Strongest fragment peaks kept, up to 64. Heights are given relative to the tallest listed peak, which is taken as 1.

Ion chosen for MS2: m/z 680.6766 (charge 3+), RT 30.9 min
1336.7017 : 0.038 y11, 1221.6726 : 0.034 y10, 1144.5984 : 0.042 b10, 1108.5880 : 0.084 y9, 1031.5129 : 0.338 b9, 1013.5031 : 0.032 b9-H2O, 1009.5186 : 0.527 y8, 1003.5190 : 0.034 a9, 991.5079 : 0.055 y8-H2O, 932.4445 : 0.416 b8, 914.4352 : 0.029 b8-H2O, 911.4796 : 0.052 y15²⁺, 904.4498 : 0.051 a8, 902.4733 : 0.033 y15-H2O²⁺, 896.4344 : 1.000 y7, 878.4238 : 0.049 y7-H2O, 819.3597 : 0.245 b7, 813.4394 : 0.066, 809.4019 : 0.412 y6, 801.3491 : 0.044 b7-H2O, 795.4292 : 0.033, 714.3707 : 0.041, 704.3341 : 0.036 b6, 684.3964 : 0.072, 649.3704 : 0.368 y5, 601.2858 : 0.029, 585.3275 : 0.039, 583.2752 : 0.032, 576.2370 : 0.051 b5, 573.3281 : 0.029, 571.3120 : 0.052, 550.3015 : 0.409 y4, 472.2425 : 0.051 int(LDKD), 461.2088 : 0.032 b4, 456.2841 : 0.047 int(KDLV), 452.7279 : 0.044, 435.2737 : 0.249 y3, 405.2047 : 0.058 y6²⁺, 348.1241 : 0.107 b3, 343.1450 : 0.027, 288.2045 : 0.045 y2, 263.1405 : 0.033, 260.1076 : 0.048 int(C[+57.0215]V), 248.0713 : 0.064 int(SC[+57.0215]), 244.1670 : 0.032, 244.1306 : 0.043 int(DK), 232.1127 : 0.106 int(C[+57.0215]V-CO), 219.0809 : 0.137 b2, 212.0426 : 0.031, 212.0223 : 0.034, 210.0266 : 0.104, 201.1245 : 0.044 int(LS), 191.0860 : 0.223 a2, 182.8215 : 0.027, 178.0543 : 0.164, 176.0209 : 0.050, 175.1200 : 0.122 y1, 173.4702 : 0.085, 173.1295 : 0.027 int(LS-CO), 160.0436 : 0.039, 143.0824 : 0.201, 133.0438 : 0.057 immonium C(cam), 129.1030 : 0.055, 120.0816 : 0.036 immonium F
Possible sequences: {"SMELDKDLVLSC[+57.0215]VDFIR": "99%"}
PTMs: carbamidomethylation on C12 | Chemical formula: C88H146N22O29S2 | Monoisotopic mass: 2039.0067 Da | Explained intensity: 82% | Organism: Kuenenia stuttgartiensis | Observed mass: 2039.008 Da | Peptide ends: one end was not made by the enzyme

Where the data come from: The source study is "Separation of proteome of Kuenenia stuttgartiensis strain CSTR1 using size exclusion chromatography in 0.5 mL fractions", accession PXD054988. The sample was prepared from Candidatus Kuenenia stuttgartensis. Experimental condition: run type: fraction series; strain: CSTR1; material: cell extract; extract: size exclusion fraction F18 (0.5 mL); fraction: F18. Peptides were generated by digestion with trypsin. Fragmentation by HCD; spectra measured on Orbitrap Fusion.